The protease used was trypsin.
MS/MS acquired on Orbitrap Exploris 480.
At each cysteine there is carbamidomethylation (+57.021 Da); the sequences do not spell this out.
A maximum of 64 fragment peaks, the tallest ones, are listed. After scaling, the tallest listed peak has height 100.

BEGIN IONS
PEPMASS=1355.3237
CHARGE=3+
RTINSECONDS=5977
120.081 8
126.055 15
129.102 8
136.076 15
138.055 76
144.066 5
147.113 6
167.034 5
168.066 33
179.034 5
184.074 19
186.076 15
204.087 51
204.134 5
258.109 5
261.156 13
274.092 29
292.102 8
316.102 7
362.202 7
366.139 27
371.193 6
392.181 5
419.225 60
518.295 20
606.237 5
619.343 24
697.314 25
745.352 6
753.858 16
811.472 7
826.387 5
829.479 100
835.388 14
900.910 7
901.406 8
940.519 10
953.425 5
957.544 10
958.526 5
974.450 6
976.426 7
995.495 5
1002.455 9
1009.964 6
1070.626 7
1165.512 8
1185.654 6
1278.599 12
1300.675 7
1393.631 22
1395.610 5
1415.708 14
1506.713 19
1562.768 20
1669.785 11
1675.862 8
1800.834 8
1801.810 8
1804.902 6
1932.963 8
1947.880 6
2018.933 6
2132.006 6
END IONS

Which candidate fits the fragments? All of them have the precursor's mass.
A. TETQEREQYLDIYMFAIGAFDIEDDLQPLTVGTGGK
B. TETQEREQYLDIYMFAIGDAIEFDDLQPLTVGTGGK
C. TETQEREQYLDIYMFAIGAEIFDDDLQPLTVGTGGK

C, sequence TETQEREQYLDIYMFAIGAEIFDDDLQPLTVGTGGK.

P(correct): 0.99
Annotation:
- 147.113: y1 +K
- 204.134: y2 +G
- 261.156: y3 +G
- 362.202: y4 +T
- 419.225: y5 +G
- 518.295: y6 +V
- 619.343: y7 +T
- 829.479: y9 +PL
- 957.544: y10 +Q
- 1070.626: y11 +L
- 1185.654: y12 +D
- 1300.675: y13 +D
- 1415.708: y14 +D
- 1562.768: y15 +F
- 1675.862: y16 +I
- 1804.902: y17 +E
- 1932.963: y19 +GA
- 745.352: b6
- 1002.455: b8 +EQ
- 1165.512: b9 +Y
- 1278.599: b10 +L
- 1393.631: b11 +D
- 697.314: b11^2+
- 1506.713: b12 +I
- 753.858: b12^2+
- 1669.785: b13 +Y
- 835.388: b13^2+
- 1800.834: b14 +M
- 900.910: b14^2+
- 1947.880: b15 +F
- 974.450: b15^2+
- 2018.933: b16 +A
- 1009.964: b16^2+
- 2132.006: b17 +I
- 129.102: y1-H2O
- 811.472: y9-H2O
- 940.519: y10-NH3
- 826.387: b13-H2O^2+
- 258.109: int(QE)
- 371.193: int(IGAE)
- 392.181: int(YLD)
- 120.081: F immonium
- 136.076: Y immonium
- 901.406: b14^2+ 13C